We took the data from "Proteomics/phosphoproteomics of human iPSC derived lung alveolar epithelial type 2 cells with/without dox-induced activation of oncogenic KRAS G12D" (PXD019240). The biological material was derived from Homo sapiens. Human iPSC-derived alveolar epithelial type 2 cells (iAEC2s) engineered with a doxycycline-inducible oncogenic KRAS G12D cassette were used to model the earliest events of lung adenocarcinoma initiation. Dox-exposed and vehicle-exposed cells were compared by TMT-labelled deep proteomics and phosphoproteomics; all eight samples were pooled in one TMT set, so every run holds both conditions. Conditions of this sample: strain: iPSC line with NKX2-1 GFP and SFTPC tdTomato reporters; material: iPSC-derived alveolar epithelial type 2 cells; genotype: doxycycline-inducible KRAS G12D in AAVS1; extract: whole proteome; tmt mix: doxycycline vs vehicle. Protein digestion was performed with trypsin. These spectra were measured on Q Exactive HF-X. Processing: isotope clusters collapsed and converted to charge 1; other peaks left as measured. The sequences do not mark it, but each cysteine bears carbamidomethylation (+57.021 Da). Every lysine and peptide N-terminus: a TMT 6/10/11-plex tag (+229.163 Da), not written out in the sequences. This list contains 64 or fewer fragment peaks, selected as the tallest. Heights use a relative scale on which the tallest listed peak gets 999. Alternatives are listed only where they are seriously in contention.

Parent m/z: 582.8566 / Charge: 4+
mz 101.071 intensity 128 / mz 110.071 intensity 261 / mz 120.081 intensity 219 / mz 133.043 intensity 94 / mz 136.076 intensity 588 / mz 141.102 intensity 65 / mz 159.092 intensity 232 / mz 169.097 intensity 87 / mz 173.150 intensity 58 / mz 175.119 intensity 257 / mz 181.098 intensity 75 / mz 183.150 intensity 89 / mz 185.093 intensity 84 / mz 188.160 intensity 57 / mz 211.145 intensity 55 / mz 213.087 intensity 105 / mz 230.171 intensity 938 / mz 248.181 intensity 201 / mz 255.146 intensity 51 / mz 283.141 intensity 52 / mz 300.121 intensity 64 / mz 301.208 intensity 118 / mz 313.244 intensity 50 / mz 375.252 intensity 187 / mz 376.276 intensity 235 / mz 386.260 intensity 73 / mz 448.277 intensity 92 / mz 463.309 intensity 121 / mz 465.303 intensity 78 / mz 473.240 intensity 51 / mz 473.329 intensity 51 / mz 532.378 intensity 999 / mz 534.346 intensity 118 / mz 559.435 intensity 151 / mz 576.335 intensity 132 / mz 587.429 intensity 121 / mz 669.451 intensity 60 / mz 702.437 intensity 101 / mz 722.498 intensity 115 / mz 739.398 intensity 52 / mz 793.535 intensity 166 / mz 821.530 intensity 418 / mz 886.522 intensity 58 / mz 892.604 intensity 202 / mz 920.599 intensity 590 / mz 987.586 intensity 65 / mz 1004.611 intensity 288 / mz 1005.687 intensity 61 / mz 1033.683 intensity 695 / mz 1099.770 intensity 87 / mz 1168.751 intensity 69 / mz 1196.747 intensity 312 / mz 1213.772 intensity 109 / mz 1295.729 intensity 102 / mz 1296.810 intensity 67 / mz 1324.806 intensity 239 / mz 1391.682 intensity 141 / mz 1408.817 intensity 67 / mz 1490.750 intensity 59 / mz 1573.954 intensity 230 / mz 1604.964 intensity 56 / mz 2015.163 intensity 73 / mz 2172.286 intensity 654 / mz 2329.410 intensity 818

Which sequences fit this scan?
- KYAVLYQPLFDKR: 0.99

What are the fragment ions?
101.071: imm(Q), 120.081: imm(F), 136.076: imm(Y), 175.119: y1, 183.150: int PL-CO, 211.145: int PL, 230.171: tag ion, 473.240: int PLFD, 532.378: y2, 559.435: a1, 587.429: b1, 722.498: a2, 793.535: a3, 821.530: b3, 892.604: a4, 920.599: b4, 987.586: y6-NH3, 1004.611: y6, 1005.687: a5, 1033.683: b5, 1168.751: a6, 1196.747: b6, 1295.729: y8, 1296.810: a7, 1324.806: b7, 1408.817: y9

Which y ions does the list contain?
y1, y2, y6, y8 and y9.